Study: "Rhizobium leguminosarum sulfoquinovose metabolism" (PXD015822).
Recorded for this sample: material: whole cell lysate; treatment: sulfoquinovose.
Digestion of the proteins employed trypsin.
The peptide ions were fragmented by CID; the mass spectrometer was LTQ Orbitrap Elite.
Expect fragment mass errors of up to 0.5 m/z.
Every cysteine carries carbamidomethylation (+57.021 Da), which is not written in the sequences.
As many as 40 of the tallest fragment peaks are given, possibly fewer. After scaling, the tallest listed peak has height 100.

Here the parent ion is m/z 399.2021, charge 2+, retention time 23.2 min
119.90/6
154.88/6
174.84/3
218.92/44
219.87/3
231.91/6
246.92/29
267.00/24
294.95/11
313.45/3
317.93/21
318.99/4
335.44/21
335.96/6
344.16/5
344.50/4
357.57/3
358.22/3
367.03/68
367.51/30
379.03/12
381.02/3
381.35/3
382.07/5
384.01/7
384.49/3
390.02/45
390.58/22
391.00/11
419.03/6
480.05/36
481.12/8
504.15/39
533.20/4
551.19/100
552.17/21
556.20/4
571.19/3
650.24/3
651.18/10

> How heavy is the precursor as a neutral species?
From (m/z − 1.00728) × 2 we get 796.390 Da.

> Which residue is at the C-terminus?
Arginine, written R.

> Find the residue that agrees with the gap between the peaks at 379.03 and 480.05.
The gap amounts to 101.02; the matching residue is threonine (T) at residue mass 101.05.

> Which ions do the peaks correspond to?
174.84: y1, 218.92: a2, 231.91: y2, 246.92: b2, 267.00: y5-H2O 2+, 317.93: b3, 379.03: y3, 390.02: p-H2O 2+, 419.03: b4, 480.05: y4, 481.12: y4 M+1, 533.20: y5-H2O, 551.19: y5, 552.17: y5 M+1, 650.24: y6

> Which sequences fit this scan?
1. M(ox)VATFGR [99%]

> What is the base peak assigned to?
What appears at m/z 551.19 is y5, namely the last 5 residues (ATFGR), charge 1+.